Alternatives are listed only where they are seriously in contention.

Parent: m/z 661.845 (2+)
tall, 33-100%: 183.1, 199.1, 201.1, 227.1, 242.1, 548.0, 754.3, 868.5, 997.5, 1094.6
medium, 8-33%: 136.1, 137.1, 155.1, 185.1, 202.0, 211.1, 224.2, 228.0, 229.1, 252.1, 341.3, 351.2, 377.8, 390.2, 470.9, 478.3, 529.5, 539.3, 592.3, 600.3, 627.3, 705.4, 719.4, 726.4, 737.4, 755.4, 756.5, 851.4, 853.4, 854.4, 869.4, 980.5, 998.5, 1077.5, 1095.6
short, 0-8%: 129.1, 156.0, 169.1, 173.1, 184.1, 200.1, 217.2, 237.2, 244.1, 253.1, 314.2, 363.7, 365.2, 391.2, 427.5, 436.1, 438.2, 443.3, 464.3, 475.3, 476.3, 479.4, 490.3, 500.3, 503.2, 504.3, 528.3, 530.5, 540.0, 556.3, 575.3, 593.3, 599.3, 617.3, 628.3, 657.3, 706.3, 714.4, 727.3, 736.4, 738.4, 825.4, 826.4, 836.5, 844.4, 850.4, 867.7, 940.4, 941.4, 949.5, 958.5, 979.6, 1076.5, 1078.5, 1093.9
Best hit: EVPEYLNHVSK(+8)
Certainty: very high
Modifications: a heavy SILAC label on K11 | Chemical formula: C53[13C]6H91N13[15N]2O19 | Theoretical neutral mass: 1321.6758 Da | Explained intensity: 51% | Protein: Cullin-4A (CUL4A, Q13619) | Protein's organism: Homo sapiens | Measured neutral mass: 1321.675 Da | Order taken from the database: E1-V2
Ions assigned: y9^2+ = 548.0; a2 = 201.1; y7 = 868.5; y8 = 997.5; y9 = 1094.6; y2 = 242.1; y7 iso1 = 869.4; y1-H2O = 137.1; y9 iso1 = 1095.6; y5 = 592.3; y6 = 705.4; y1 = 155.1; y4 = 478.3; y8 iso1 = 998.5; imm(Y) = 136.1; b2 = 229.1; y3 = 341.3; y9-NH3 = 1077.5; y7-NH3 = 851.4; b5-H2O = 600.3; y2-H2O = 224.2; b2-H2O = 211.1; y8-NH3 = 980.5; y8-H2O = 979.6; y9-H2O = 1076.5; y7-H2O = 850.4; y6 iso1 = 706.3; y9-NH3 iso1 = 1078.5; y5 iso1 = 593.3; y4 iso1 = 479.4; y5-NH3 = 575.3

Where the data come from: The sample originates from Homo sapiens. These spectra were measured on Orbitrap Fusion. Fragment m/z values are accurate only to about 0.5.